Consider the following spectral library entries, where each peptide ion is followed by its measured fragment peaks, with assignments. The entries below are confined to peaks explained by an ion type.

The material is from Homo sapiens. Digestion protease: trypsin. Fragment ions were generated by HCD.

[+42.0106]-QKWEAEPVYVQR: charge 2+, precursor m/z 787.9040
281.160 / 19 = b2-H2O; 282.142 / 13 = b2-NH3
299.169 / 6 = b2; 467.237 / 6 = b3-H2O
485.245 / 6 = b3; 565.307 / 5 = y4
702.857 / 6 = y11^2+; 761.427 / 63 = y6
778.897 / 35 = prec-H2O^2+; 797.342 / 5 = b6-NH3
890.467 / 23 = y7; 961.505 / 37 = y8
1090.548 / 52 = y9; 1276.627 / 100 = y10
Confidence: near certain